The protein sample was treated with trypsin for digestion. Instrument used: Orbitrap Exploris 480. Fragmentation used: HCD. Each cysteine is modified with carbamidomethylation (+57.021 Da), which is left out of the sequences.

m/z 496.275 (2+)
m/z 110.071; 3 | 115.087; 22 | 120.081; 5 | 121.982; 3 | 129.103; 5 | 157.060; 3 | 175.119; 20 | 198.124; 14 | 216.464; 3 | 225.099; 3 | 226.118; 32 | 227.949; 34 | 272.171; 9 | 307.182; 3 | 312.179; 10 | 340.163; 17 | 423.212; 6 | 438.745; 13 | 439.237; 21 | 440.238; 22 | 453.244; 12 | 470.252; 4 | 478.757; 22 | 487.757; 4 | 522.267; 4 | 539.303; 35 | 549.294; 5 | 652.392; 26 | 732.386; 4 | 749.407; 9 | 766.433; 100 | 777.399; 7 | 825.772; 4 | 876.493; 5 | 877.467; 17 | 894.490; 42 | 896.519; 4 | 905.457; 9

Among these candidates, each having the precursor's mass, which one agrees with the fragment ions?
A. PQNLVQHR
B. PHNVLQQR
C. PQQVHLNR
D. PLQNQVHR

A fits best. The b and y ions that match come to 10 for A, 2 for B, 6 for C and 5 for D.

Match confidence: high
Peak annotations:
m/z 110.071: immonium H
m/z 175.119: y1
m/z 198.124: a2
m/z 226.118: b2
m/z 312.179: y2
m/z 340.163: b3
m/z 423.212: y3-NH3
m/z 439.237: y7-NH3 2+
m/z 440.238: y3
m/z 453.244: b4
m/z 487.757: parent-NH3 2+
m/z 539.303: y4
m/z 652.392: y5
m/z 749.407: y6-NH3
m/z 766.433: y6
m/z 877.467: y7-NH3
m/z 894.490: y7